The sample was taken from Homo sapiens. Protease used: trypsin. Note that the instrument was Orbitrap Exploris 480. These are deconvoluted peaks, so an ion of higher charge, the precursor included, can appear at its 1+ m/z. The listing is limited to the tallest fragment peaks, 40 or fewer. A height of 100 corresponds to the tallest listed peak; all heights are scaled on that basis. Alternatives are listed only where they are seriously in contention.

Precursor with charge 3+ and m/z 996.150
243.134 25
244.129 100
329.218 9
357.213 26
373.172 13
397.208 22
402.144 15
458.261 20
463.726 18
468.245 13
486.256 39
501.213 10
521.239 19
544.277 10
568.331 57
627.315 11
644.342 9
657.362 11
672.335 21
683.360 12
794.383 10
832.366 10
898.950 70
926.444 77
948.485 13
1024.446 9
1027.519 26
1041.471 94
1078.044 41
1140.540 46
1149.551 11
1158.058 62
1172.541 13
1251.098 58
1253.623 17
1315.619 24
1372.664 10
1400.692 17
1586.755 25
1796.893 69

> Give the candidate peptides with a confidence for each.
SGVLEWC(+57.02)TGTVPIGEFLVN(+0.98)NEDGAHKR
Probability: 0.98
Lower-ranked matches: nothing close

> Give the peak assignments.
| m/z | ion |
|---|---|
| 568.331 | y5 |
| 683.360 | y6 |
| 926.444 | y8 |
| 463.726 | y8 2+ |
| 1041.471 | y9 |
| 521.239 | y9 2+ |
| 1140.540 | y10 |
| 1253.623 | y11 |
| 627.315 | y11 2+ |
| 1796.893 | y16 |
| 898.950 | y16 2+ |
| 948.485 | y17 2+ |
| 1027.519 | y19 2+ |
| 1078.044 | y20 2+ |
| 1158.058 | y21 2+ |
| 1251.098 | y22 2+ |
| 1315.619 | y23 2+ |
| 244.129 | b3 |
| 357.213 | b4 |
| 486.256 | b5 |
| 672.335 | b6 |
| 832.366 | b7 |
| 1400.692 | b13 |
| 1586.755 | b15 |
| 1024.446 | y9-NH3 |
| 1149.551 | y21-NH3 2+ |
| 468.245 | b5-H2O |
| 1172.541 | b11-H2O |
| 329.218 | a4 |
| 458.261 | a5 |
| 644.342 | a6 |
| 243.134 | internal LE |
| 397.208 | internal PIGE |
| 544.277 | internal PIGEF |
| 657.362 | internal PIGEFL |